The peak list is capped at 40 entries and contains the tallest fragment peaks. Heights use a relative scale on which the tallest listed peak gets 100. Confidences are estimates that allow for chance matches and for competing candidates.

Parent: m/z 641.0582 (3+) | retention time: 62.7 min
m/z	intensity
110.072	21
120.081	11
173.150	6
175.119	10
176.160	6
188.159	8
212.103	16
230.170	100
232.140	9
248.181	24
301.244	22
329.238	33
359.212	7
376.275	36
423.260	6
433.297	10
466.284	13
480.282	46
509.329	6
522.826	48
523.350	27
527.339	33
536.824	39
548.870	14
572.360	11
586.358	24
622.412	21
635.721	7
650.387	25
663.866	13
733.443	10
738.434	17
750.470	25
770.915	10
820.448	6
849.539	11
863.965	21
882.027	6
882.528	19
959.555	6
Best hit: [TMT6plex]-EK[TMT6plex]ENLVQVFK[TMT6plex]
P(correct): 99%
Formula: C80[13C]12H152N17[15N]3O23
Precursor error: -6.5 ppm
Intensity explained: 50%
Bond coverage: 8 of 9
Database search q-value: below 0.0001
Protein match: Distal membrane arm assembly component 2 like (DMAC2L, A0A9L0S894)
Residues whose order the peaks leave open: K2-E3
Labelled peaks: {"376.275": "y1", "523.350": "y2", "622.412": "y3", "750.470": "y4", "849.539": "y5", "359.212": "b1", "423.260": "b3^2", "959.555": "b4", "480.282": "b4^2", "536.824": "b5^2", "586.358": "b6^2", "650.387": "b7^2", "733.443": "y4-17", "120.081": "immonium F", "230.170": "cleaved tag"}

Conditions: Biological source: Equus caballus. Sample conditions: strain: Warmblood; material: gluteus medius muscle; mixed groups: myofibrillar myopathy and control horses in one TMT10 set; extract: RIPA buffer protein extract, tryptic peptides. The proteins were cleaved with trypsin. Spectra from Q Exactive HF.